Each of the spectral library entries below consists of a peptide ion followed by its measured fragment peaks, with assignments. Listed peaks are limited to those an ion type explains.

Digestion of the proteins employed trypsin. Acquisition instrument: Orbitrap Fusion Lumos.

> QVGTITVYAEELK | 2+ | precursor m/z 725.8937
129.102|91 = y1-H2O+;
130.086|33 = y1-NH3+;
136.076|85 = imm. Y;
147.113|62 = y1+;
200.140|100 = a2+;
210.124|16 = b2-H2O+;
211.108|13 = b2-NH3+;
228.135|50 = b2+;
260.197|26 = y2+;
369.179|40 = b4-NH3+;
518.285|16 = y4+;
589.320|31 = y5+;
716.886|44 = parent-H2O++;
752.382|58 = y6+;
851.450|40 = y7+;
952.500|89 = y8+;
1223.654|80 = y11+
Assignment confidence: almost certain

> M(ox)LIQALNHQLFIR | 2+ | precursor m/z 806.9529
158.094|21 = y1-NH3+;
175.119|100 = y1+;
197.129|47 = b2-CH4SO+;
233.131|61 = a2+;
261.126|39 = b2+;
374.212|48 = b3+;
676.415|19 = y5+;
774.955|24 = parent-CH4SO++;
800.418|17 = b7+;
813.467|19 = y6+;
927.509|43 = y7+;
1040.594|47 = y8+;
1111.638|58 = y9+;
1239.686|90 = y10+;
1352.775|47 = y11+
Assignment confidence: almost certain

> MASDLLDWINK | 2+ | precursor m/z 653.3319
129.102|33 = y1-H2O+;
130.087|6 = y1-NH3+;
131.082|3 = internal AS-CO;
147.113|18 = y1+;
159.077|4 = internal AS;
159.092|23 = imm. W;
175.090|100 = a2+;
199.181|8 = internal LL-CO;
201.124|9 = internal DL-CO;
203.067|5 = internal SD;
203.085|52 = b2+;
227.176|4 = internal LL;
228.135|5 = internal IN;
229.118|8 = internal DL;
243.146|4 = y2-H2O+;
244.130|9 = y2-NH3+;
256.094|7 = internal ASD-H2O;
261.157|53 = y2+;
274.105|8 = internal ASD;
290.118|11 = b3+;
298.142|5 = internal SDL-H2O;
302.114|16 = internal DW;
316.152|17 = internal SDL;
342.203|9 = internal DLL;
374.242|24 = y3+;
387.135|6 = b4-H2O+;
387.190|7 = internal ASDL;
405.145|14 = b4+;
415.199|21 = internal LDW;
429.235|5 = internal SDLL;
457.229|7 = internal DLLD;
490.233|5 = a5+;
518.227|3 = b5+;
528.283|10 = internal LLDW;
543.299|3 = y4-NH3+;
560.321|39 = y4+;
675.348|41 = y5+;
788.433|49 = y6+;
901.514|26 = y7+;
999.525|4 = y8-NH3+;
1016.539|18 = y8+;
1085.571|3 = y9-H2O+;
1086.553|3 = y9-NH3+;
1103.573|60 = y9+;
1156.598|4 = y10-H2O+;
1174.610|30 = y10+
Assignment confidence: almost certain

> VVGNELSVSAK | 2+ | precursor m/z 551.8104
129.102|42 = y1-H2O+;
130.086|10 = y1-NH3+;
147.113|26 = y1+;
157.097|10 = internal VG;
159.078|4 = internal SA;
171.149|86 = a2+;
187.108|3 = internal SV;
199.144|19 = b2+;
201.124|4 = y2-NH3+;
218.150|6 = y2+;
240.136|3 = internal VSA-H2O;
256.168|4 = b3+;
258.147|4 = internal VSA;
301.116|8 = internal GNE;
305.182|12 = y3+;
404.251|9 = y4+;
414.197|4 = internal GNEL;
491.285|14 = y5+;
542.804|4 = parent-H2O++;
543.292|4 = parent-NH3++;
604.369|17 = y6+;
733.411|7 = y7+;
847.457|9 = y8+;
904.474|100 = y9+;
1003.542|15 = y10+
Assignment confidence: almost certain

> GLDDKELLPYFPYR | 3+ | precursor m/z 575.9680
143.118|18 = a2+;
171.114|13 = b2+;
175.119|41 = y1+;
258.145|7 = a3+;
408.192|7 = internal PYF;
418.211|11 = y3-NH3+;
421.716|11 = y6++;
435.236|36 = y3+;
529.268|8 = b5+;
582.306|51 = y4+;
640.297|13 = b6-H2O+;
658.309|30 = b6+;
743.398|10 = a7+;
745.372|54 = y5+;
753.379|9 = b7-H2O+;
771.393|54 = b7+;
826.426|8 = y13-NH3++;
842.421|100 = y6+;
884.473|14 = b8+
Assignment confidence: almost certain